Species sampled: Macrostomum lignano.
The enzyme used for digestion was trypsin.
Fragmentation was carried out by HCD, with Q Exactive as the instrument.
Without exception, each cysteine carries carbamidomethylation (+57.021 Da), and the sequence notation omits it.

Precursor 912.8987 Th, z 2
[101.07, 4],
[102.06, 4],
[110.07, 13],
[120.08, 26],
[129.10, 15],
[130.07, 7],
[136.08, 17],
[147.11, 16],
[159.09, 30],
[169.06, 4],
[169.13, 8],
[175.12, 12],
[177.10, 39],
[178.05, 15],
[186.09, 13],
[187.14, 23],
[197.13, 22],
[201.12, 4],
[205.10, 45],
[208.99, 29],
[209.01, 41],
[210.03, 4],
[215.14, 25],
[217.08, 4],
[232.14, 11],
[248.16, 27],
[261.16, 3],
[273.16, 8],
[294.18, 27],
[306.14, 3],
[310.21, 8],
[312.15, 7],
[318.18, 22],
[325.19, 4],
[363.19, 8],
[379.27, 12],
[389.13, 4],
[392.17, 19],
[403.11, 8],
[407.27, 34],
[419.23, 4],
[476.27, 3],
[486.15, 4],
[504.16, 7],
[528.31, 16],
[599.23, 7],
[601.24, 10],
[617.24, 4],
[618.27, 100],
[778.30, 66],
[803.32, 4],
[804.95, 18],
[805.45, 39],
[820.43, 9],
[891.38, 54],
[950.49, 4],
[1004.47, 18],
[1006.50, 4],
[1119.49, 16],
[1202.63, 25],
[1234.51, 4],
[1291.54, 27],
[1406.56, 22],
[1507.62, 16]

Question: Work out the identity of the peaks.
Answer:
y_1+ +R: 175.12
y_2+ +G: 232.14
y_3+ +C: 392.17
y_5+ +PE: 618.27
y_6+ +C: 778.30
y_7+ +L: 891.38
y_8+ +I: 1004.47
y_9+ +D: 1119.49
y_10+ +D: 1234.51
y_11+ +G: 1291.54
y_12+ +D: 1406.56
y_13+ +T: 1507.62
b_2+ +GF: 205.10
b_3+ +L: 318.18
b_4+ +T: 419.23
y_5-NH3+: 601.24
b_8-H2O+: 803.32
a_2+: 177.10
internal-LT-CO: 187.14
internal-LT-H2O: 197.13
internal-LT: 215.14
internal-TD: 217.08
internal-FL: 261.16
internal-TDGD: 389.13
internal-DGDD: 403.11
Imm-E: 102.06
Imm-F: 120.08

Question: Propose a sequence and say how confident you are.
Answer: GFLTDGDDILCPECGR
Reliability: 0.99

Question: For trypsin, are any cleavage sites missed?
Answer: It has none.